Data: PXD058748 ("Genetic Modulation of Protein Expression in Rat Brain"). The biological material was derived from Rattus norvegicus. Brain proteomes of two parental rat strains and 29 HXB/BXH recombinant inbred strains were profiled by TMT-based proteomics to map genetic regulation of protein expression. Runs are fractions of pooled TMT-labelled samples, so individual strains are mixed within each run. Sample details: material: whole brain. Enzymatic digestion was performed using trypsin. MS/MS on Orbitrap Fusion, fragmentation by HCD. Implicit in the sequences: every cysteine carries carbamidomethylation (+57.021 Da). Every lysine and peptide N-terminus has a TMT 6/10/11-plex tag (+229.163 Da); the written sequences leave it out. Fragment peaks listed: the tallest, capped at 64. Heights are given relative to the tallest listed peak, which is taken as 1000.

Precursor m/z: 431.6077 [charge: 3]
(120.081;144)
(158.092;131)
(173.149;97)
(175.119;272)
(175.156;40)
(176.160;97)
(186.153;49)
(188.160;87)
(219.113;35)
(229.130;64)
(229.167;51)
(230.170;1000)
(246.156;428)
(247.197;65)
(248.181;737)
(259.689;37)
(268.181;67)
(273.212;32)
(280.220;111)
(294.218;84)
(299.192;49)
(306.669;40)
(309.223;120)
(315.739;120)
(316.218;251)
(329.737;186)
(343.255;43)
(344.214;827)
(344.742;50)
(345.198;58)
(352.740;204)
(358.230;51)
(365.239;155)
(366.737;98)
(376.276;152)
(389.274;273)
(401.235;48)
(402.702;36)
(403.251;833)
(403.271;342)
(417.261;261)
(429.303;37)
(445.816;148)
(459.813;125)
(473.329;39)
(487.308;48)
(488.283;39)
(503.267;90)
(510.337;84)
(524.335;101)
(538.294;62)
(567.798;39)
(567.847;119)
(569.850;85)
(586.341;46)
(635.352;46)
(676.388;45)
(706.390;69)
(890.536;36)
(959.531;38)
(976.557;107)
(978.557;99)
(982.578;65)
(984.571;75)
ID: KAFLEAR
Match probability: 99%
PTMs: only the fixed ones | Formula: C54[13C]8H103N13[15N]2O14 | Mass error: -0.4 ppm | Matched intensity: 32% | Bonds covered: 6 of 6 | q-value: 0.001 | Protein's organism: Rattus norvegicus | Measured neutral mass: 1291.801 Da
Assigned peaks: intact tag = 230.170, y2 = 246.156, b3 2+ = 403.271, y1 = 175.119, b2 2+ = 329.737, immonium F = 120.081, y1-NH3 = 158.092, b4 2+ = 459.813, b5 2+ = 524.335, b1 2+ = 294.218, y6 = 706.390, y2-NH3 = 229.130, y5 = 635.352, y4 = 488.283